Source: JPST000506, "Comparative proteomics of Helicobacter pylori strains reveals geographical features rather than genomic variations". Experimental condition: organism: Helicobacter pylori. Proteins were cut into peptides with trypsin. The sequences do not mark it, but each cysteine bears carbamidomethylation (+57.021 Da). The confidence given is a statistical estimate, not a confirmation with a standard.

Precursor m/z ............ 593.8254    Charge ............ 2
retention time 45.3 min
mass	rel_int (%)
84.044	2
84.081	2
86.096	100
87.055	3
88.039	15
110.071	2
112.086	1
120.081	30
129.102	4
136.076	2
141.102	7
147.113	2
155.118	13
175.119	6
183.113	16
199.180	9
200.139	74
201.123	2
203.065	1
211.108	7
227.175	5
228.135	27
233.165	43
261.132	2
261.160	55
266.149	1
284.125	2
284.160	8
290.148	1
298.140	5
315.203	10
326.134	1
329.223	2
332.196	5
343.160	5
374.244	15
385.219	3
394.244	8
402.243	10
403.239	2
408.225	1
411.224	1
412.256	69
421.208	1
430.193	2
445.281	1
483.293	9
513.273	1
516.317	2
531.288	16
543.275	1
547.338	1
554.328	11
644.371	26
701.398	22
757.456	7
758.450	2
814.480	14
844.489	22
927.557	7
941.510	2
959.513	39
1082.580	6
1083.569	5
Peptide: NLDSLLENLR
Conf.: almost certain
PTMs: none | Chemical formula: C50H87N15O18 | Monoisotopic mass: 1185.6354 Da | Matched intensity: 52% | Cleavages seen: 7 of 9 | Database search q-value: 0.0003 | Residues the ladder does not order: N1-L2, N8-L9
Peak identities: 86.10 [imm. L/I] | 200.14 [a2] | 959.51 [y8] | 228.14 [b2] | 644.37 [y5] | 844.49 [y7] | 531.29 [y4] | 183.11 [internal-SL-H2O] | 88.04 [imm. D] | 402.24 [y3] | 199.18 [internal-LL-CO] | 757.46 [y6] | 211.11 [b2-NH3] | 175.12 [y1] | 227.18 [internal-LL] | 343.16 [b3] | 87.06 [a1] | 385.22 [y3-NH3] | 84.04 [imm. E-H2O] | 941.51 [y8-H2O] | 201.12 [internal-SL] | 758.45 [y6 iso1] | 430.19 [b4] | 543.28 [b5] | 513.27 [y4-H2O] | 326.13 [b3-NH3] | 203.07 [internal-DS] | 112.09 [imm. R-NH3]
Likely also present: LFILFAAPPAK (2+, m/z 594.36): 147.11 [y1] | 261.16 [b2] | 315.20 [y3] | 374.24 [b3] | 412.26 [y4] | 483.29 [y5] | 554.33 [y6] | 701.40 [y7] | 814.48 [y8] | 927.56 [y9]